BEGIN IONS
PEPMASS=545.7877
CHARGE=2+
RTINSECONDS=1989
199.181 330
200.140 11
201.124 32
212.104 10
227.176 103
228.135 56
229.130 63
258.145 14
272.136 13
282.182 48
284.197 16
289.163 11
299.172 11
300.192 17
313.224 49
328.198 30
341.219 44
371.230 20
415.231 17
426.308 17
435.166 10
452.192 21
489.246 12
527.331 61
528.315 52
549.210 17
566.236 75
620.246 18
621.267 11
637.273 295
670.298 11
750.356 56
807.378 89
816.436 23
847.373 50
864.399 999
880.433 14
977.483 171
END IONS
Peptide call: ILGGIANM[Dioxidation]NR
Assignment confidence: highly likely
Modified residues: dioxidation on M8 | Formula: C44H79N15O15S | Calculated monoisotopic mass: 1089.5601 Da | Error: +0.7 ppm | Bonds covered: 8 of 9 | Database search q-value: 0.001 | Measured neutral mass: 1089.561 Da | Order not shown by the fragments: N9-R10
Peak annotations:
199.181 a2+
227.176 b2+
228.135 internal-LGG
272.136 y2-NH3+
284.197 b3+
289.163 y2+
299.172 internal-IAN
313.224 a4+
341.219 b4+
435.166 y3-NH3+
452.192 y3+
489.246 y9++
549.210 y4-NH3+
566.236 y4+
620.246 y5-NH3+
637.273 y5+
750.356 y6+
807.378 y7+
847.373 y8-NH3+
864.399 y8+
977.483 y9+

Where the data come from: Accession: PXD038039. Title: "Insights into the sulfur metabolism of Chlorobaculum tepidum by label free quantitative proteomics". Organism: Chlorobaculum tepidum TLS. The peptides come from proteins digested with trypsin. MS2 fragmentation method: HCD.